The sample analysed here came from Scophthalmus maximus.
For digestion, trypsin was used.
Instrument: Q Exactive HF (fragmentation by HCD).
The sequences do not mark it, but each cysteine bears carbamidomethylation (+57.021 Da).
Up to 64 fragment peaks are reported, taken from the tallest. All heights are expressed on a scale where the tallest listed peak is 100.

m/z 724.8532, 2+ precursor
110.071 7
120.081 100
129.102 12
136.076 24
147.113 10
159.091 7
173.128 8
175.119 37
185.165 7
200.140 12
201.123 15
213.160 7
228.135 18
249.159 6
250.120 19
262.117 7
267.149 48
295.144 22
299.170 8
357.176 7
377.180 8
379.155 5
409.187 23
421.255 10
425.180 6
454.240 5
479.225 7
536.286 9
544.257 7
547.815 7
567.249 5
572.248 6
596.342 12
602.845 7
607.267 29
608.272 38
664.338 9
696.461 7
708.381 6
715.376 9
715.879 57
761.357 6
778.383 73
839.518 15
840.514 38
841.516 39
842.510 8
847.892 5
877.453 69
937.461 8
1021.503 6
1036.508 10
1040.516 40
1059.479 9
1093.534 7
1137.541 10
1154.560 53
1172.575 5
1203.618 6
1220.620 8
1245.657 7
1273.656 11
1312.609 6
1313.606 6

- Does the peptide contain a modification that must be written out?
  No, there is none to report.

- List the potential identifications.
  FFNYVNQDVFR (99%)

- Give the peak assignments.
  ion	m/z
imm F	120.081
imm Y	136.076
y1	175.119
internal FN	262.117
a2	267.149
b2	295.144
internal NYV	377.180
b3	409.187
y3	421.255
internal FNY	425.180
y4	536.286
a4	544.257
b4	572.248
y5	664.338
y6-NH3	761.357
y6	778.383
y7	877.453
y8	1040.516
y9-NH3	1137.541
y9	1154.560

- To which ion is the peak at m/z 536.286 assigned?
  The peak at m/z 536.286 comes from y4, that is, the last 4 residues (DVFR), charge 1+.

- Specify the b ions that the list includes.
  b2, b3 and b4.